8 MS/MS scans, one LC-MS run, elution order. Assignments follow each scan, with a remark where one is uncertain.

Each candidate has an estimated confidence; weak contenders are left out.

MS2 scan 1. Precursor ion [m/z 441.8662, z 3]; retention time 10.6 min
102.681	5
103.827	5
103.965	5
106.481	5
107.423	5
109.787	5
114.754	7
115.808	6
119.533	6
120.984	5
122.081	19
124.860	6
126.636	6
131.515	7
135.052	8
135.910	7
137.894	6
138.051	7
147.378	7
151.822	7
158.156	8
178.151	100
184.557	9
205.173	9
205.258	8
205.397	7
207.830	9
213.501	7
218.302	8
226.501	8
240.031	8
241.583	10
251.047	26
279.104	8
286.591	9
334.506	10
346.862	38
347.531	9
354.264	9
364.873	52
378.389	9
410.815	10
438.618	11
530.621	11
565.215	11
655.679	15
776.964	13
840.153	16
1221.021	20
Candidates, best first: no peptide assigned

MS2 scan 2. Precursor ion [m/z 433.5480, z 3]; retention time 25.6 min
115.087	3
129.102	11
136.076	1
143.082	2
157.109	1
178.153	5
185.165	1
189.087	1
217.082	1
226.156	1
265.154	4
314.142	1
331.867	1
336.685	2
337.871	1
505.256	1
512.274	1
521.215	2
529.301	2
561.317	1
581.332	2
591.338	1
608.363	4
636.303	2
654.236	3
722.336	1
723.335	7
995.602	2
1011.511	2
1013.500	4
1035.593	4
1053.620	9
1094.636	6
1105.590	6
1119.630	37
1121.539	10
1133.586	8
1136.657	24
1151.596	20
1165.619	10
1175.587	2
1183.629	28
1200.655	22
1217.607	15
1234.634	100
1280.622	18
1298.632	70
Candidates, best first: no confident match

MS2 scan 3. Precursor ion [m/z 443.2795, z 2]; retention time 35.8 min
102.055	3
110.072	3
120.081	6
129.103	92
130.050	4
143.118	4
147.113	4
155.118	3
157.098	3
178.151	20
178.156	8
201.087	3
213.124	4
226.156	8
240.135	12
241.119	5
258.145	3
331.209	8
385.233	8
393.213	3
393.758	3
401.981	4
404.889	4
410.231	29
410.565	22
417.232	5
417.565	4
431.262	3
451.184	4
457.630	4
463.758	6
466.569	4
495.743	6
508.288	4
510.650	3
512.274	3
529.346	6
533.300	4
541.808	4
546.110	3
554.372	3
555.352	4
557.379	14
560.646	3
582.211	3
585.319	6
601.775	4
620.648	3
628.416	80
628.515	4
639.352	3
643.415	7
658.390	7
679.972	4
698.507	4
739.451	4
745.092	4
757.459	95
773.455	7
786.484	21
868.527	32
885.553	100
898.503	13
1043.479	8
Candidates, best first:
* KEALLGRV - probable
Elemental formula: C39H72N12O11 | Precursor mass error: +0.1 ppm | Explained intensity: 44% | Cleavages seen: 4 of 7 | From protein: Rho GDP-dissociation inhibitor 1 (ARHGDIA, P52565) | Species: Homo sapiens
Identified fragments: 331.21: y3 | 557.38: y5 | 628.42: y6 | 757.46: y7 | 258.15: b2 | 555.35: b5 | 739.45: y7-H2O | 240.14: b2-H2O | 241.12: b2-NH3 | 213.12: b4-NH3 2+ | 885.55: precursor | 102.06: imm E

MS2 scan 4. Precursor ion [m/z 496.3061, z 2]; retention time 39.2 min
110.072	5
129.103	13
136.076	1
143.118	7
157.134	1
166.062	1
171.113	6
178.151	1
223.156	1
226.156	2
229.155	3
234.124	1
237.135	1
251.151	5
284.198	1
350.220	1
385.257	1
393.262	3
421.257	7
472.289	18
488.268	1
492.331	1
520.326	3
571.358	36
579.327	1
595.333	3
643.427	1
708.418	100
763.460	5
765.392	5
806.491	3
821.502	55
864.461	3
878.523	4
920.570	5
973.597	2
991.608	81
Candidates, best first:
* GIIHVISRP - probable
Elemental formula: C45H78N14O11 | Precursor mass error: +0.2 ppm | Explained intensity: 85% | Cleavages seen: 4 of 8 | From protein: Stabilin-2 (STAB2, Q8WWQ8) | Species: Homo sapiens
Identified fragments: 472.29: y4 | 571.36: y5 | 708.42: y6 | 821.50: y7 | 171.11: b2 | 284.20: b3 | 421.26: b4 | 520.33: b5 | 143.12: a2 | 393.26: a4 | 492.33: a5 | 991.61: precursor | 223.16: int(IH-CO) | 237.14: int(HV) | 251.15: int(IH) | 350.22: int(IHV) | 110.07: imm H

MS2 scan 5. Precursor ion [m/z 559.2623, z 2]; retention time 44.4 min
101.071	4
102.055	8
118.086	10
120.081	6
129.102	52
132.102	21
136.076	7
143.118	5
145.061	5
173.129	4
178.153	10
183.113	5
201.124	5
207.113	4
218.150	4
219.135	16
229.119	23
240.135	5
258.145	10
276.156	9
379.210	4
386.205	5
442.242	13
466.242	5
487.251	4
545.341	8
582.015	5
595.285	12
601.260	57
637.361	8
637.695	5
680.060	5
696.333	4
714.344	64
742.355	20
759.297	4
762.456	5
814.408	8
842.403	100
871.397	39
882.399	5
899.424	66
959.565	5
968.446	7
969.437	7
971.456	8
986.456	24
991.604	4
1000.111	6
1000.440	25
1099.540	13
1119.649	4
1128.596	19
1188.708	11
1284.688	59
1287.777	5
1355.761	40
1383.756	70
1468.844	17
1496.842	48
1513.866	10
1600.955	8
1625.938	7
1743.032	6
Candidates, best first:
* IQHSEFEEV - probable
Elemental formula: C49H72N12O18 | Precursor mass error: +1.2 ppm | Explained intensity: 15% | Cleavages seen: 6 of 8 | From protein: Zinc finger MIZ domain-containing protein 1 (ZMIZ1, Q9ULJ6) | Species: Homo sapiens
Identified fragments: 118.09: y1 | 379.21: b3 | 466.24: b4 | 595.29: b5 | 742.36: b6 | 871.40: b7 | 1000.44: b8 | 229.12: y2-H2O | 101.07: imm Q | 102.06: imm E | 120.08: imm F

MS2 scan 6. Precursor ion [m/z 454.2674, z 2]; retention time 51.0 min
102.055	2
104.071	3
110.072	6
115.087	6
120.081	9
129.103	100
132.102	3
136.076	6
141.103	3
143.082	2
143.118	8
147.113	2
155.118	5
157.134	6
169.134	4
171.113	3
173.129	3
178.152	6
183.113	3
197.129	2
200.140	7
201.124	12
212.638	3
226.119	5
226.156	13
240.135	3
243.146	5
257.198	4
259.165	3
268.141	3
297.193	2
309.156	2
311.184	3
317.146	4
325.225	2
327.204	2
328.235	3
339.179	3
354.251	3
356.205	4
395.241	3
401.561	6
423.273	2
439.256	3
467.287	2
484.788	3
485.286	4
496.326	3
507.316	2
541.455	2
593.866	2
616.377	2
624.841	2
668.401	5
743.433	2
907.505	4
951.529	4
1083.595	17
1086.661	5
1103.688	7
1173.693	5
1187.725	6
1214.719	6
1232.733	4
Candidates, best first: unknown

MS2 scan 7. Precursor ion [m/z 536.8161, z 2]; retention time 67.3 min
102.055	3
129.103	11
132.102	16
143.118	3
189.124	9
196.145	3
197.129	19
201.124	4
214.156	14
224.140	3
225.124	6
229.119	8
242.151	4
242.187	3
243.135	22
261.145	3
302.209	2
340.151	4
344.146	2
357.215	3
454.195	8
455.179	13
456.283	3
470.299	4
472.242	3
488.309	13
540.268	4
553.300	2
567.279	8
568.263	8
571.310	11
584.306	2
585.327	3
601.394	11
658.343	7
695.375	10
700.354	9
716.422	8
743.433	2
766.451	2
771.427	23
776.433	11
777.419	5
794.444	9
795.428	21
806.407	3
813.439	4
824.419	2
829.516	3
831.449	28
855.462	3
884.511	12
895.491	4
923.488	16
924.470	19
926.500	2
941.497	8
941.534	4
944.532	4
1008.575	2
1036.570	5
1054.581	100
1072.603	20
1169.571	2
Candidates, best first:
* KDIDLKLDL - uncertain
* KIDDLKLDL - outside chance
Identified fragments (best match): 132.10: y1 | 488.31: y4 | 601.39: y5 | 716.42: y6 | 944.53: y8 | 357.22: b3 | 472.24: b4 | 585.33: b5 | 941.53: b8 | 229.12: y2-H2O | 470.30: y4-H2O

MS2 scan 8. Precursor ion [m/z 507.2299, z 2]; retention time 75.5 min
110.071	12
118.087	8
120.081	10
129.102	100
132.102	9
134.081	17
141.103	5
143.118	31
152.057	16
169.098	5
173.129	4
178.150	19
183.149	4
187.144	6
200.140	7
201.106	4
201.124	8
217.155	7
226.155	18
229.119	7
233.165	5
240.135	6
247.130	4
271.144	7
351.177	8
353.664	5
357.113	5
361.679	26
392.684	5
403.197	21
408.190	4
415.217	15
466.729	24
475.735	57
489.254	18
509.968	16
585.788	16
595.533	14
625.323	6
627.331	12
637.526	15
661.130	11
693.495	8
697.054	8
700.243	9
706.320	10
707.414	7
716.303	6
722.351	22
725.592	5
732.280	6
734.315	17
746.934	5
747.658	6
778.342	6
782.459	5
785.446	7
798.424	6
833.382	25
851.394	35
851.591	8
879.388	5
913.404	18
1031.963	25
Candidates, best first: no confident match

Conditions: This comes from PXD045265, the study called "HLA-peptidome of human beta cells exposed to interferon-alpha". The sample was prepared from Homo sapiens. Experimental condition: strain: ECN90 beta-cell line; material: pancreatic beta cells; treatment: interferon-alpha; fraction: odd HPLC fractions pool. Digestion enzyme: none used. Measurements were performed with Q Exactive HF as the instrument.